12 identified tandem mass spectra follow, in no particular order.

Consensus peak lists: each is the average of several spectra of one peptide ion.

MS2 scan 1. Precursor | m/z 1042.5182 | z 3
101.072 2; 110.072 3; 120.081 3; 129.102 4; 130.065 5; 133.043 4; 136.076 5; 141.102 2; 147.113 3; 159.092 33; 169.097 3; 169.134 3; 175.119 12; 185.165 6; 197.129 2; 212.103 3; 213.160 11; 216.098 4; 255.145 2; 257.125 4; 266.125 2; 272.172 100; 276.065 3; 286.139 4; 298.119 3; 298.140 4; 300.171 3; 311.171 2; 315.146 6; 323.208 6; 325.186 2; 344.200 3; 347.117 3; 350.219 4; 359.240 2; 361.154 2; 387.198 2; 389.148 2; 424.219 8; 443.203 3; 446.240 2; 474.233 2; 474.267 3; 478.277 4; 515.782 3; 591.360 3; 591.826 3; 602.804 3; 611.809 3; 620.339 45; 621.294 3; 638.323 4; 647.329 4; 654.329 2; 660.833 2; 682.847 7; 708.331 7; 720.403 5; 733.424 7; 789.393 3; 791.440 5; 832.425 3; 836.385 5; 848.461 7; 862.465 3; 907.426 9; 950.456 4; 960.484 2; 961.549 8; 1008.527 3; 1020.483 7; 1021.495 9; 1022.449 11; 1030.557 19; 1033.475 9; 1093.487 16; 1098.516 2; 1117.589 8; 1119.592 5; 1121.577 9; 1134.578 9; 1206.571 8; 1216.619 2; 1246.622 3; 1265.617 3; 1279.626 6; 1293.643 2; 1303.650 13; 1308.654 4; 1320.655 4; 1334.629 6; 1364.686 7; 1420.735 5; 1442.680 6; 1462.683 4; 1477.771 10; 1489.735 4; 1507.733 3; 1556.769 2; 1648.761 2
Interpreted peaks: 101.072 -> imm. Q; 110.072 -> imm. H; 129.102 -> y1-H2O; 133.043 -> imm. C(cam); 136.076 -> imm. Y; 147.113 -> y1; 159.092 -> imm. W; 185.165 -> a2; 213.160 -> b2; 298.140 -> int(PAE); 311.171 -> int(PVGG); 350.219 -> b3; 424.219 -> y4; 474.233 -> int(PVGGY); 478.277 -> b4; 515.782 -> y10²⁺; 591.360 -> b5; 620.339 -> y6; 654.329 -> b11²⁺; 720.403 -> b6; 733.424 -> y7; 791.440 -> b7; 848.461 -> b8; 862.465 -> y8; 961.549 -> b9; 1030.557 -> y10; 1117.589 -> y11; 1121.577 -> b10; 1246.622 -> y12; 1303.650 -> y13; 1420.735 -> b12; 1489.735 -> y14
Best match: VIHQLEAGIC[+57.0215]WIN[+0.9840]TWGESPAEIPVGGYK, confident
Mods: carbamidomethylation on C10 and deamidation on N13
Stretches of unproven order: V1-I2, N13-T14, P19-A20, P23-V24, G25-Y27
Likely also present: IVMPPKPDENTAALWQQLADAQSSFDPR, charge 3, m/z 1042.52; its peaks: 175.119 -> y1; 272.172 -> y2; 344.200 -> b3; 387.198 -> y3; 621.294 -> y5; 708.331 -> y6; 836.385 -> y7; 907.426 -> y8; 1022.449 -> y9; 1093.487 -> y10; 1206.571 -> y11; 1293.643 -> b12; 1334.629 -> y12; 1364.686 -> b13; 1462.683 -> y13; 1477.771 -> b14; 1648.761 -> y14

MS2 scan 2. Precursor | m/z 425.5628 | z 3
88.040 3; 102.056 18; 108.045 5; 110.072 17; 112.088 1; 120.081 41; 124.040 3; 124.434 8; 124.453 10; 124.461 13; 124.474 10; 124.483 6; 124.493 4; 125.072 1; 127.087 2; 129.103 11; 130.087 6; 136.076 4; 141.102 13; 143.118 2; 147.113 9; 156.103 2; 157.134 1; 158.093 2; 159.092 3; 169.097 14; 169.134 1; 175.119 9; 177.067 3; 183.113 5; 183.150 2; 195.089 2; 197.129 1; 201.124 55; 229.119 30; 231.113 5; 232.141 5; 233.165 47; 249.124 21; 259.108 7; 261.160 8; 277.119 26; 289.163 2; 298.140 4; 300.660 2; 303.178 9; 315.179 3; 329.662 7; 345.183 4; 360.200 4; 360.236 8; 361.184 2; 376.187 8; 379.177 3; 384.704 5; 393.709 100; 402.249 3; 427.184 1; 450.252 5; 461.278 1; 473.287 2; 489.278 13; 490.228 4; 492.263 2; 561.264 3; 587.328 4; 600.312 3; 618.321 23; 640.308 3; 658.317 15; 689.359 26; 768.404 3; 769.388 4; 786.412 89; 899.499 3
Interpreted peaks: 102.056 -> imm. E; 112.088 -> imm. R-NH3; 120.081 -> imm. F; 129.103 -> y1-H2O; 130.087 -> y1-NH3; 141.102 -> int(PA-CO); 147.113 -> y1; 169.097 -> int(PA); 201.124 -> a2; 229.119 -> b2; 233.165 -> int(FI-CO); 249.124 -> int(EF-CO); 259.108 -> int(EF-H2O); 261.160 -> int(FI); 277.119 -> int(EF); 298.140 -> int(PAE); 300.660 -> y5-H2O²⁺; 345.183 -> y6²⁺; 360.236 -> y3; 376.187 -> b3; 384.704 -> y7-H2O²⁺; 393.709 -> y7²⁺; 427.184 -> int(PAEE); 450.252 -> y8²⁺; 600.312 -> y5-H2O; 618.321 -> y5; 640.308 -> int(PAEEGR); 689.359 -> y6; 769.388 -> y7-NH3; 786.412 -> b7; 899.499 -> y8
Best match: VEFIPAEEGRK, confident
Mods: none
From protein: Protein TraW (traW, P18472)
Protein positions: 200-210
Organism: Escherichia coli
Stretches of unproven order: V1-E2, G9-R10

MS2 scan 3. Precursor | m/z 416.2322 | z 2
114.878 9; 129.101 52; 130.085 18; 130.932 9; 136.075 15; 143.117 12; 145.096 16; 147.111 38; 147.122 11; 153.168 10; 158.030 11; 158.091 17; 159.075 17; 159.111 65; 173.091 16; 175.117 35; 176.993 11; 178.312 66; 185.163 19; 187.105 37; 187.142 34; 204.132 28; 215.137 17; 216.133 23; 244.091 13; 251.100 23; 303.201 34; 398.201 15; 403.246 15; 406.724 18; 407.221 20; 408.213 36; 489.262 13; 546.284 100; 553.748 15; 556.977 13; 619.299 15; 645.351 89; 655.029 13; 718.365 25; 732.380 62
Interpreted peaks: 129.101 -> y1-H2O; 130.085 -> y1-NH3; 147.111 -> y1; 159.111 -> a2; 187.105 -> b2; 204.132 -> y2; 244.091 -> int(GGE); 303.201 -> y3; 407.221 -> prec-H2O²⁺; 489.262 -> y5; 546.284 -> y6; 645.351 -> y7; 732.380 -> y8
Best match: VSVGGEVGK, confident
Mods: none
From protein: 4-deoxy-L-threo-5-hexosulose-uronate ketol-isomerase (kduI, Q46938)
Protein positions: 57-65
Organism: Escherichia coli
Stretches of unproven order: G5-E6

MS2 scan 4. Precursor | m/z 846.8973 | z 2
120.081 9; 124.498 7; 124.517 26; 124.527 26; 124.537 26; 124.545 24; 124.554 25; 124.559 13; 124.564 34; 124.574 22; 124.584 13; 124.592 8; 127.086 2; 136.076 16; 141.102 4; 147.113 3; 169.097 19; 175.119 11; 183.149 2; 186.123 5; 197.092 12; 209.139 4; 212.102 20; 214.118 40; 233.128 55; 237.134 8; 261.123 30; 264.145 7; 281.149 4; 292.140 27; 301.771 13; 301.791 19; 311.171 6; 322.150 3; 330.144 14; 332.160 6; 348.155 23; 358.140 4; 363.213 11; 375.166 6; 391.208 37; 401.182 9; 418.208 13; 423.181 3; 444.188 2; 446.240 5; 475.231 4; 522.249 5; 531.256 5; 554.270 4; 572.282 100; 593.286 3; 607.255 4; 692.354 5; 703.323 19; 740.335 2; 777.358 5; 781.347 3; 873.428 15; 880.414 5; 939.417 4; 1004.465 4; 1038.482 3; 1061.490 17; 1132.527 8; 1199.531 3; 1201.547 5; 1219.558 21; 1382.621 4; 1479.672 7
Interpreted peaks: 136.076 -> imm. Y; 186.123 -> a2; 197.092 -> b2-NH3; 214.118 -> b2; 281.149 -> y2; 292.140 -> int(PGH); 311.171 -> b3; 330.144 -> int(PYS-H2O); 348.155 -> int(PYS); 375.166 -> int(NPY); 391.208 -> int(PGHV); 418.208 -> y3; 423.181 -> int(MPGH); 475.231 -> y4; 572.282 -> y5; 607.255 -> int(PYSAGM); 703.323 -> y6; 740.335 -> y14²⁺; 873.428 -> y8; 1004.465 -> y9; 1061.490 -> y10; 1132.527 -> y11; 1201.547 -> b12-NH3; 1219.558 -> y12; 1382.621 -> y13; 1479.672 -> y14
Best match: VNPYSAGMGLMPGHVY, confident
Mods: none
From protein: 4-aminobutyrate aminotransferase GabT (gabT, P22256)
Protein positions: 152-167
Organism: Escherichia coli
Stretches of unproven order: V1-N2, G9-L10, V15-Y16

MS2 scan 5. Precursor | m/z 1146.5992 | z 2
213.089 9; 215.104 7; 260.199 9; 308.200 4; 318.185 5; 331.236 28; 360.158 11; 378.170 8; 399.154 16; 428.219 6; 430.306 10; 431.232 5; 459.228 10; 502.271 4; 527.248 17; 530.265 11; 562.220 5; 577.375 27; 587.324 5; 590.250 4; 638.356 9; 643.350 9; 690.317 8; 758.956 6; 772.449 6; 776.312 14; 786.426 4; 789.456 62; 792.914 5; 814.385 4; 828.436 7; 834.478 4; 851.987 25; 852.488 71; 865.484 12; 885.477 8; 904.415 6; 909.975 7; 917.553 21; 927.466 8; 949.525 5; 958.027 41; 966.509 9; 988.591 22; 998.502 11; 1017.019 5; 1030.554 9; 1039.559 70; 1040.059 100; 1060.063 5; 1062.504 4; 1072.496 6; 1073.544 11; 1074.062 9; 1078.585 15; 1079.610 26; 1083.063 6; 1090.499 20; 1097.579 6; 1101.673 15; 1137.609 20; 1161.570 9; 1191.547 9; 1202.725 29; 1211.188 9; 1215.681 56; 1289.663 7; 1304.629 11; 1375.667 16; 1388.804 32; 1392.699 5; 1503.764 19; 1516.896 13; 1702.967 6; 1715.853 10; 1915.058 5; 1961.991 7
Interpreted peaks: 213.089 -> int(PD); 215.104 -> b2; 260.199 -> y2; 318.185 -> int(FVA); 331.236 -> y3; 360.158 -> b3-H2O; 378.170 -> b3; 399.154 -> int(PDGE); 430.306 -> y4; 459.228 -> int(PDFV); 527.248 -> int(PDGEK); 530.265 -> int(PDFVA); 577.375 -> y5; 590.250 -> b5; 643.350 -> int(PDFVAL); 758.956 -> y13²⁺; 776.312 -> b7; 789.456 -> y7; 851.987 -> y15²⁺; 904.415 -> b8; 917.553 -> y8; 949.525 -> y17-NH3²⁺; 958.027 -> y17²⁺; 988.591 -> y9; 1017.019 -> b18²⁺; 1030.554 -> y18-H2O²⁺; 1039.559 -> y18²⁺; 1040.059 -> y18²⁺+i; 1062.504 -> a9; 1072.496 -> b9-H2O; 1073.544 -> b19²⁺; 1074.062 -> b19²⁺+i; 1090.499 -> b9; 1101.673 -> y10; 1137.609 -> prec-H2O²⁺; 1191.547 -> b10; 1202.725 -> y11; 1304.629 -> b11; 1375.667 -> b12; 1388.804 -> y12; 1503.764 -> b13; 1516.896 -> y13; 1702.967 -> y15; 1715.853 -> b15; 1915.058 -> y17; 1961.991 -> b17
Best match: VDYPDGEKWTLAKPDFVALK, confident
Mods: none
Stretches of unproven order: V1-D2, P4-D5, G6-E7, P14-D15

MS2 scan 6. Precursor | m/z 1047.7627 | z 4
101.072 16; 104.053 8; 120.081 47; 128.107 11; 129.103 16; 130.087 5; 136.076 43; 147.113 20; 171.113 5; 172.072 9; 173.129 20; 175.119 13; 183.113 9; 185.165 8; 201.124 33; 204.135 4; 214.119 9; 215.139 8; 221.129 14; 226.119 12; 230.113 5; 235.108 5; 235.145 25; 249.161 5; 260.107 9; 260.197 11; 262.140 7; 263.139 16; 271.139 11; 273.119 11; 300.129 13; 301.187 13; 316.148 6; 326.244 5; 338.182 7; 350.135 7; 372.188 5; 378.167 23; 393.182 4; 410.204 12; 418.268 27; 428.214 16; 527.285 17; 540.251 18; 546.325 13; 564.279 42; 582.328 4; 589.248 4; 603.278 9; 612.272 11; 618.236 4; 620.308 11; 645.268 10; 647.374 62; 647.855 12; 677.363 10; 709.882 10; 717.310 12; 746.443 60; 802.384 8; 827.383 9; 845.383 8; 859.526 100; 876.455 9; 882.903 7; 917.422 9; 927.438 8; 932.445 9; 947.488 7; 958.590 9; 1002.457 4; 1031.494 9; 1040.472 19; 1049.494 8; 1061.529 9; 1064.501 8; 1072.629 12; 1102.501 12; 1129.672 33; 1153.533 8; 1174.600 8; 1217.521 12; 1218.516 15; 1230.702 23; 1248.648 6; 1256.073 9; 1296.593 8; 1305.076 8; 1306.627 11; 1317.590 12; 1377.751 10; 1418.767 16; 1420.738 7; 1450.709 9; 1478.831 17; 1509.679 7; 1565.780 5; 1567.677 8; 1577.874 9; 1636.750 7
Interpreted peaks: 101.072 -> imm. Q; 104.053 -> imm. M; 120.081 -> imm. F; 129.103 -> y1-H2O; 130.087 -> y1-NH3; 147.113 -> y1; 172.072 -> int(GN); 173.129 -> a2; 183.113 -> b2-H2O; 201.124 -> b2; 214.119 -> int(NV); 215.139 -> int(TI); 226.119 -> int(QP); 230.113 -> int(TQ); 260.197 -> y2; 271.139 -> int(GNV); 273.119 -> int(TGN); 316.148 -> int(SLD); 372.188 -> int(TGNV); 418.268 -> y4; 546.325 -> y5; 589.248 -> b6; 647.374 -> y6; 677.363 -> int(PIHIES); 717.310 -> b7; 746.443 -> y7; 859.526 -> y8; 882.903 -> b16²⁺; 917.422 -> b17-H2O²⁺; 927.438 -> b9; 958.590 -> y9; 1040.472 -> b19²⁺; 1064.501 -> b10; 1072.629 -> y10; 1129.672 -> y11; 1230.702 -> y12; 1306.627 -> b12; 1377.751 -> y13; 1478.831 -> y14; 1577.874 -> y15; 1636.750 -> b15
Best match: VTGDTDQPIHIESDQQSLDMQ[+0.9840]GN[+0.9840]VVTFTGNVIVTQGTIK, probable; VTGDTDQPIHIESDQQ[+0.9840]SLDMQGN[+0.9840]VVTFTGNVIVTQGTIK, unlikely
Mods: deamidation on Q21 and deamidation on N23
From protein: Lipopolysaccharide export system protein LptA (lptA, P0ADV1)
Protein positions: 28-66
Organism: Escherichia coli
Stretches of unproven order: V1-T2, G3-D6, P8-I9, I11-E12, S13-Q15, S17-D19, M20-V24, G36-T37

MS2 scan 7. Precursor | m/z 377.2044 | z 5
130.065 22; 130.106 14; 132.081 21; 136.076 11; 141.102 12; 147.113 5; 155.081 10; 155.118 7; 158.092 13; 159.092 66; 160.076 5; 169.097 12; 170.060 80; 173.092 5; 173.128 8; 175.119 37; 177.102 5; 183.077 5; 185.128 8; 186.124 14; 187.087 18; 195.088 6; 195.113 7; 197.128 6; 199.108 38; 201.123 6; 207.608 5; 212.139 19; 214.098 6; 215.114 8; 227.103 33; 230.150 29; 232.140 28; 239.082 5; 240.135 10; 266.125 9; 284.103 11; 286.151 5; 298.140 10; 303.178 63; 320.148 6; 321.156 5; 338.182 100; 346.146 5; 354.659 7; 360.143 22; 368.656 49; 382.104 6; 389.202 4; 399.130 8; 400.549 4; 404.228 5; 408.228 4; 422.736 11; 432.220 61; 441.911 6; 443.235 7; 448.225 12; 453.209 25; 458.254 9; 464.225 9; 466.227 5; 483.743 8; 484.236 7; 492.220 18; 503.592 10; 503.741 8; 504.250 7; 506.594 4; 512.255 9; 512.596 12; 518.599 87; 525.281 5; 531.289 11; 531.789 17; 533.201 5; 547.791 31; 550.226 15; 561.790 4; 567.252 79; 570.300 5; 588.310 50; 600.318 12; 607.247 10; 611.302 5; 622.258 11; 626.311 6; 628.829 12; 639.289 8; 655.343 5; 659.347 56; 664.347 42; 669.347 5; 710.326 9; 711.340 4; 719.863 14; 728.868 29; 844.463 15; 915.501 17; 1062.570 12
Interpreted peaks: 173.128 -> a2; 201.123 -> b2; 215.114 -> y2-NH3; 232.140 -> y2; 266.125 -> int(AGH); 298.140 -> int(PEA); 400.549 -> y12³⁺; 422.736 -> y9²⁺; 443.235 -> y14³⁺; 458.254 -> y10²⁺; 492.220 -> int(PEAGH); 518.599 -> y16³⁺; 531.789 -> y11²⁺; 570.300 -> y6-H2O; 588.310 -> y6; 600.318 -> y12²⁺; 628.829 -> y13²⁺; 639.289 -> int(PEAGHF); 655.343 -> y14-H2O²⁺; 664.347 -> y14²⁺; 719.863 -> y15-H2O²⁺; 728.868 -> y15²⁺; 844.463 -> y9; 915.501 -> y10; 1062.570 -> y11
Best match: VTKPEAGHFAKAGVEAGRG, confident
Mods: none
From protein: Large ribosomal subunit protein uL3 (rplC, P60438)
Protein positions: 60-78
Organism: Escherichia coli
Stretches of unproven order: V1-T2, K11-G13, V14-G17, R18-G19

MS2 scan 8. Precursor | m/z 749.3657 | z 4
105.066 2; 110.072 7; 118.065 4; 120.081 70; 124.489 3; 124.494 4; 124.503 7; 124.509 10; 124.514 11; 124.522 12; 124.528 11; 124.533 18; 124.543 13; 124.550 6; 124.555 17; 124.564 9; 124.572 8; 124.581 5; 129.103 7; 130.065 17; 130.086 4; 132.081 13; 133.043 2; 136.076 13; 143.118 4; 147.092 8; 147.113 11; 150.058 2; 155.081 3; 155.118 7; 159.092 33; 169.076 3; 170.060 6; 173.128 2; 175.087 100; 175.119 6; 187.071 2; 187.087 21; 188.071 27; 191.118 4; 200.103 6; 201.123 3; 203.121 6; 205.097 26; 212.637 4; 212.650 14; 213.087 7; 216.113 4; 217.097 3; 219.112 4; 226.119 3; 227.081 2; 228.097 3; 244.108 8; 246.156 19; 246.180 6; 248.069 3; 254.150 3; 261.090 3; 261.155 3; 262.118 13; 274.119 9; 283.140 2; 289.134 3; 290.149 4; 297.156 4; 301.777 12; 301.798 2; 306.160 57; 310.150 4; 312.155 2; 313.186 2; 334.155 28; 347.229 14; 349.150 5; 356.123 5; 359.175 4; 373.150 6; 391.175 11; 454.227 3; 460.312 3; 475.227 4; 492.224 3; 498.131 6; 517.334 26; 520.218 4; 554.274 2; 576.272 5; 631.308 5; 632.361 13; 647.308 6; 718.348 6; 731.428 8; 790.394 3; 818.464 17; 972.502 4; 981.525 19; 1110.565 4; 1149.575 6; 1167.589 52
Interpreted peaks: 110.072 -> imm. H; 133.043 -> imm. C(cam); 175.119 -> y1; 203.121 -> a2; 246.156 -> y2; 359.175 -> b3; 475.227 -> y5; 576.272 -> y6; 647.308 -> y7; 718.348 -> y8
Best match: VMQALPDVEQAVTHAC[+57.0215]VIN[+0.9840]QAAATGGDAR, probable
Mods: carbamidomethylation on C16 and deamidation on N19
From protein: Enterobactin synthase component F (entF, P11454)
Protein positions: 875-903
Organism: Escherichia coli
Stretches of unproven order: V1-Q3, A4-A21, G25-D27

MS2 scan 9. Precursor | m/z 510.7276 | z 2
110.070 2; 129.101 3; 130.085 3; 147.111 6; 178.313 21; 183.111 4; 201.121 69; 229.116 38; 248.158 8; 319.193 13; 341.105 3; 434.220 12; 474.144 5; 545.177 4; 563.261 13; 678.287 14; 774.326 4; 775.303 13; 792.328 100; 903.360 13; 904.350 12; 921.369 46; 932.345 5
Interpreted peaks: 129.101 -> y1-H2O; 130.085 -> y1-NH3; 147.111 -> y1; 201.121 -> a2; 229.116 -> b2; 248.158 -> y2; 319.193 -> y3; 434.220 -> y4; 474.144 -> int(NDED); 563.261 -> y5; 678.287 -> y6; 775.303 -> y7-NH3; 792.328 -> y7; 903.360 -> y8-H2O; 904.350 -> y8-NH3; 921.369 -> y8
Best match: VENDEDATK, confident
Mods: none
Stretches of unproven order: none

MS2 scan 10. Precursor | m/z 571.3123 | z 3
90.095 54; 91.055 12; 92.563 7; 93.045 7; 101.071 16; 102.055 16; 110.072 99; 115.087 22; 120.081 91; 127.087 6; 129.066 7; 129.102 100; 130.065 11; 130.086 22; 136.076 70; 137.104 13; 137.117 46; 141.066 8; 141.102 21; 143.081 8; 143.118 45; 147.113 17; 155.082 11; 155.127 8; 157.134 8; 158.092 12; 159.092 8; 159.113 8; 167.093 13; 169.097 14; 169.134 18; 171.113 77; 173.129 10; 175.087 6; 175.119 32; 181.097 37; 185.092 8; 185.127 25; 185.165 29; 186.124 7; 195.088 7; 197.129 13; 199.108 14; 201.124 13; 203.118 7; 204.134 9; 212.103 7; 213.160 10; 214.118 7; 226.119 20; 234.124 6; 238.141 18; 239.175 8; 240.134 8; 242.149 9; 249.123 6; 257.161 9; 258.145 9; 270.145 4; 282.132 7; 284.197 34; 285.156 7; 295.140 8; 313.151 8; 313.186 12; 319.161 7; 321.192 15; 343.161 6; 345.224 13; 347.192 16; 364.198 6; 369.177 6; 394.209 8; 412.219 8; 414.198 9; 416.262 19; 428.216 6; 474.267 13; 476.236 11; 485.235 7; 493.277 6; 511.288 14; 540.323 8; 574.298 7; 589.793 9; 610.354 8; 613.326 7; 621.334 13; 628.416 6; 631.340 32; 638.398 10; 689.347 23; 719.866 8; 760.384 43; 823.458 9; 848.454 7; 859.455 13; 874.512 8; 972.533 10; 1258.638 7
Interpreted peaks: 129.102 -> y1-H2O; 130.086 -> y1-NH3; 147.113 -> y1; 169.134 -> a2; 186.124 -> y2-H2O; 197.129 -> b2; 204.134 -> y2; 319.161 -> y3; 394.209 -> b5-H2O; 412.219 -> b5; 493.277 -> b6-H2O; 511.288 -> b6; 610.354 -> b7; 613.326 -> y6-H2O; 631.340 -> y6; 859.455 -> y8
Best match: VPAGSVVVSGN[+0.9840]LPSKDGK, probable
Mods: deamidation on N11
From protein: 2,3,4,5-tetrahydropyridine-2,6-dicarboxylate N-succinyltransferase (dapD, P0A9D8)
Protein positions: 227-244
Organism: Escherichia coli
Stretches of unproven order: V1-P2, A3-S5, V8-G10, N11-L12, P13-K15

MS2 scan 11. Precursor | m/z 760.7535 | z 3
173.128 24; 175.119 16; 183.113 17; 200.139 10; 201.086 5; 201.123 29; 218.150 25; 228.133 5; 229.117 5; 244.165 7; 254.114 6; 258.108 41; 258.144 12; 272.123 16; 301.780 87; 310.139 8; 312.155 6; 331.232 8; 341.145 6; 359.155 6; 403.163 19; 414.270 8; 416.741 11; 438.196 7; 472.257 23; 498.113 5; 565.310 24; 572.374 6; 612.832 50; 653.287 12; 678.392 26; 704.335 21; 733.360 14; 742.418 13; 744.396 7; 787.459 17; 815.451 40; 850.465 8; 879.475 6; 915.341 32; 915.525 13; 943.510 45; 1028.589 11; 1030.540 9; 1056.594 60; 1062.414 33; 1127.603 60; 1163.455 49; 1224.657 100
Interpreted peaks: 173.128 -> a2; 183.113 -> b2-H2O; 200.139 -> y2-H2O; 201.123 -> b2; 218.150 -> y2; 228.133 -> int(NI); 310.139 -> int(PPD); 331.232 -> y3; 341.145 -> int(PDQ); 438.196 -> int(PPDQ); 472.257 -> b8²⁺; 565.310 -> b5; 572.374 -> y5; 612.832 -> y11²⁺; 653.287 -> int(PPDQSQ); 678.392 -> b6; 787.459 -> y7; 815.451 -> b7; 915.525 -> y8; 943.510 -> b8; 1028.589 -> a9; 1056.594 -> b9; 1127.603 -> y10; 1224.657 -> y11
Best match: VTLHNIHQLPPDQSQIQLAK, confident
Mods: none
From protein: Transcriptional regulator SlyA (slyA, P0A8W2)
Protein positions: 35-54
Organism: Escherichia coli
Stretches of unproven order: V1-T2, L3-N5, P11-D12, S14-Q15, I16-Q17, A19-K20

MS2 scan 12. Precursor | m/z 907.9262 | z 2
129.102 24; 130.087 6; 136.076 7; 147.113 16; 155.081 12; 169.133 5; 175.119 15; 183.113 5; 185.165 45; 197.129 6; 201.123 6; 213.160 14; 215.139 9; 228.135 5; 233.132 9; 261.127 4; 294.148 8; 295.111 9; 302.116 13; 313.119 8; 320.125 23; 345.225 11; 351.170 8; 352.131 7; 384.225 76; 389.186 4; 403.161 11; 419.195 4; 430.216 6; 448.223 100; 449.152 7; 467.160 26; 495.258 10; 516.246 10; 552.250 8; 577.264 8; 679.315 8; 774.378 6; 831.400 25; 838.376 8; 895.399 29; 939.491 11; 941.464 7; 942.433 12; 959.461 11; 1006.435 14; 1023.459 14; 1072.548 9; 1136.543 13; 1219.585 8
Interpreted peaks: 129.102 -> y1-H2O; 130.087 -> y1-NH3; 147.113 -> y1; 155.081 -> int(PG); 185.165 -> a2; 213.160 -> b2; 233.132 -> int(M[+15.9949]I-CO); 261.127 -> int(M[+15.9949]I); 294.148 -> y2; 295.111 -> int(FM[+15.9949]); 302.116 -> int(PGM[+15.9949]); 320.125 -> int(N[+0.9840]GF); 351.170 -> y3; 352.131 -> int(GFM[+15.9949]); 384.225 -> y4-CH4SO; 389.186 -> int(M[+15.9949]IQ); 430.216 -> y4-H2O; 448.223 -> y4; 467.160 -> int(N[+0.9840]GFM[+15.9949]); 577.264 -> y5; 679.315 -> b6; 774.378 -> y8-CH4SO; 831.400 -> y9-CH4SO; 838.376 -> y8; 895.399 -> y9; 959.461 -> b9-H2O; 1006.435 -> y10-NH3; 1023.459 -> y10; 1072.548 -> y11-CH4SO; 1136.543 -> y11; 1219.585 -> y12-CH4SO
Best match: VIN[+0.9840]GFM[+15.9949]IQGGGFEPGM[+15.9949]K, confident
Mods: deamidation on N3, oxidation on M6 and oxidation on M16
From protein: Peptidyl-prolyl cis-trans isomerase B (ppiB, P23869)
Protein positions: 44-60
Organism: Escherichia coli
Stretches of unproven order: V1-I2, N3-M6, G10-F12

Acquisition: Source organism: Escherichia coli. The method of fragmentation was HCD.